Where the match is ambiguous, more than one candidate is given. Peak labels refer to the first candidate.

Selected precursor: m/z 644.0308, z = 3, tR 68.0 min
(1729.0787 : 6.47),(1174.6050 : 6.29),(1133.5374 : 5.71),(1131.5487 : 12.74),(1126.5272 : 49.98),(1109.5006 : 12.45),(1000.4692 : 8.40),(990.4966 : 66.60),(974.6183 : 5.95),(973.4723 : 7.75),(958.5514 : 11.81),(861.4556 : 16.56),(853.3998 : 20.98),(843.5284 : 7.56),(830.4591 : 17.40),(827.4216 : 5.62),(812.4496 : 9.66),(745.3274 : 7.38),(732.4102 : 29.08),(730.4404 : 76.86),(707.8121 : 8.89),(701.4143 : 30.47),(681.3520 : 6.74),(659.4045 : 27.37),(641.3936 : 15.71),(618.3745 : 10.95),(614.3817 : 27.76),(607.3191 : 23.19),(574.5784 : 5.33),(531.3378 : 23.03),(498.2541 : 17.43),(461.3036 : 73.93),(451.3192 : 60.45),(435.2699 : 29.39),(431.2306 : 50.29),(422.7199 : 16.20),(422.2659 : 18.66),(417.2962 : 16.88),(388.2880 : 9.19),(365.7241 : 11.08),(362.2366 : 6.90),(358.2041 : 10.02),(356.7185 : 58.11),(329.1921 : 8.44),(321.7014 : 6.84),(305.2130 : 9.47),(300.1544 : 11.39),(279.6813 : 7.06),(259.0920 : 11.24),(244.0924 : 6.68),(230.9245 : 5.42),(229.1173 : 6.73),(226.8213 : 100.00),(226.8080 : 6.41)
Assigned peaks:
300.15	AID internal
305.21	intact tag
362.24	b1
451.32	y1
461.30	b2
498.25	PTAID internal
614.38	y2
641.39	b4-H2O
659.40	b4
701.41	y3
730.44	b5
812.45	y4-H2O
830.46	y4
843.53	b6
958.55	b7
Assignment: (tmtpro)-GVPTAIDAAESYK(tmtpro)
Assignment confidence: 99%
Modified residues: a TMTpro tag on the N-terminus and a TMTpro tag on K13
Formula: C74[13C]14H142N16[15N]4O27
Matched intensity: 36%
Bond coverage: 10 of 12
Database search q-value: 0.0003
Protein: Putative RTX family exoprotein (Bd1623, Q6MMK5)
Position in protein: 2272-2284
Neutral mass: 1929.071 Da
Residues whose order the peaks leave open: P3-T4
Another precursor seems to contribute: (tmtpro)-FNDGDFLR (2+, m/z 644.34): y3 435.27, y5 607.32, b3 681.35, b5 853.40, b6 1000.47

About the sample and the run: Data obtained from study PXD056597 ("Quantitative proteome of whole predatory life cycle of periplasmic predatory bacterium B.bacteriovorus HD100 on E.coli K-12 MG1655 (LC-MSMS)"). The material is from Bdellovibrio bacteriovorus HD100. Experimental condition: strain: HD100 and K-12 MG1655; material: cell pellet; genotype: wild type; medium: Ca/HEPES buffer. The proteins had been digested by trypsin. For these measurements the instrument was Orbitrap Fusion Lumos.